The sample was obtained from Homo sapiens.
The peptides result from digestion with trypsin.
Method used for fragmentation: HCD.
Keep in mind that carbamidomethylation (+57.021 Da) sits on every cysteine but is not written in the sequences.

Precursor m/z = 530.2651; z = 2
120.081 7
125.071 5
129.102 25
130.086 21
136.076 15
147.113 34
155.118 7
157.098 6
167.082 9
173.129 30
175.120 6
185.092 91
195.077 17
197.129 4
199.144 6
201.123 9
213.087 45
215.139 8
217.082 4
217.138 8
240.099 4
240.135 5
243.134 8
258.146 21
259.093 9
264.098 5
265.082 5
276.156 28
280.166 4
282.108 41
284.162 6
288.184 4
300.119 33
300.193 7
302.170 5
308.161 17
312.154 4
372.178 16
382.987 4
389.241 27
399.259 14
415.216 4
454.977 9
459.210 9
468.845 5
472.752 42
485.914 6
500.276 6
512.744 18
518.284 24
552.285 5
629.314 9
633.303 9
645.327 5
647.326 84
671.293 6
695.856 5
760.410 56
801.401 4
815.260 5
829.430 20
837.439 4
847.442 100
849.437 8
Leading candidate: DPSLEEIQ[+0.9840]K (prob. 0.99)
Monoisotopic mass: 1058.5132 Da
Backbone bonds with an ion: 8 of 8
Source protein: Stathmin-4 (STMN4, Q9H169)
Position in protein: 88-96
Protein's organism: Homo sapiens
Neutral mass: 1058.516 Da
Residues whose order the peaks leave open: none
Annotation:
120.081 7 unknown
125.071 5 unknown
129.102 25 y1-H2O
130.086 21 y1-NH3
136.076 15 unknown
147.113 34 y1
155.118 7 unknown
157.098 6 unknown
167.082 9 unknown
173.129 30 int(SL-CO)
175.120 6 unknown
185.092 91 a2
195.077 17 b2-H2O
197.129 4 unknown
199.144 6 unknown
201.123 9 int(SL)
213.087 45 b2
215.139 8 int(LE-CO)
217.082 4 unknown
217.138 8 unknown
240.099 4 unknown
240.135 5 unknown
243.134 8 int(LE)
258.146 21 y2-H2O
259.093 9 int(EE)
264.098 5 unknown
265.082 5 unknown
276.156 28 y2
280.166 4 unknown
282.108 41 b3-H2O
284.162 6 unknown
288.184 4 unknown
300.119 33 b3
300.193 7 unknown
302.170 5 unknown
308.161 17 unknown
312.154 4 unknown
372.178 16 int(LEE)
382.987 4 unknown
389.241 27 y3
399.259 14 unknown
415.216 4 y7-H2O 2+
454.977 9 unknown
459.210 9 int(SLEE)
468.845 5 unknown
472.752 42 y8 2+
485.914 6 unknown
500.276 6 y4-H2O
512.744 18 unknown
518.284 24 y4
552.285 5 unknown
629.314 9 y5-H2O
633.303 9 unknown
645.327 5 unknown
647.326 84 y5
671.293 6 b6
695.856 5 unknown
760.410 56 y6
801.401 4 unknown
815.260 5 unknown
829.430 20 y7-H2O
837.439 4 unknown
847.442 100 y7
849.437 8 unknown